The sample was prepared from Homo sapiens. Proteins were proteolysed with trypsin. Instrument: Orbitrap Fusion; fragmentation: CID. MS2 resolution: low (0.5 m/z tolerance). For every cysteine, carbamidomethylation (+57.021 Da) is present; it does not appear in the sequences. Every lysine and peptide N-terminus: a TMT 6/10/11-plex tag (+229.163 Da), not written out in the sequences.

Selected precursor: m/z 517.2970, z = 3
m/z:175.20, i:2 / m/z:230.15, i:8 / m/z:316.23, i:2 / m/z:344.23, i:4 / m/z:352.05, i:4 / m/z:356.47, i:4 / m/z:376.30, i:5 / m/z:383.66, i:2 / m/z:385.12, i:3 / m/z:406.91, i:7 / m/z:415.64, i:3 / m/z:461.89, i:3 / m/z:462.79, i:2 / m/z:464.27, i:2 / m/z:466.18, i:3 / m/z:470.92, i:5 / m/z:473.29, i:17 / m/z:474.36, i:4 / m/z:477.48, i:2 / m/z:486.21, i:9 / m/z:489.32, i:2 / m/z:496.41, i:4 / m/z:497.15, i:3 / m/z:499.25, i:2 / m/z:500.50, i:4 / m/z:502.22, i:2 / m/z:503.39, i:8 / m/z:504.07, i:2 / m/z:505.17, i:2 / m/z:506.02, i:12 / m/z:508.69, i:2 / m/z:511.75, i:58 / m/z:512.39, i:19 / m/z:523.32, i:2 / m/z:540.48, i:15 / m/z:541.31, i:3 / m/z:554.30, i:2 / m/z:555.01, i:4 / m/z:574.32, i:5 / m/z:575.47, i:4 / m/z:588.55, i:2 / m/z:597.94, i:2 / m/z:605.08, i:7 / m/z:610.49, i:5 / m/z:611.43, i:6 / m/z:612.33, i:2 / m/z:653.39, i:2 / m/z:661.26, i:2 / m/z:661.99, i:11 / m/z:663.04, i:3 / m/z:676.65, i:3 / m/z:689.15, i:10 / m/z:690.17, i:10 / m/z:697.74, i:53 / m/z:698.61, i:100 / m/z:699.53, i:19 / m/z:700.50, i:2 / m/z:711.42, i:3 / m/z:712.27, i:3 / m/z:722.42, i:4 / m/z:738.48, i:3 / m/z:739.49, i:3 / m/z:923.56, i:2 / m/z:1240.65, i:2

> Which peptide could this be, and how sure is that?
{"TTAAHTQSFK": "99%"}

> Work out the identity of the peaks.
511.75 is precursor-H2O+++, 503.39 is b3, 406.91 is b6++, 574.32 is b4, 470.92 is b7++, 376.30 is y1, 356.47 is b5++, 738.48 is y4, 711.42 is b5, 523.32 is y2

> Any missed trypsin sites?
No missed cleavages.

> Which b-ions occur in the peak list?
b3, b4, b5, b6 and b7.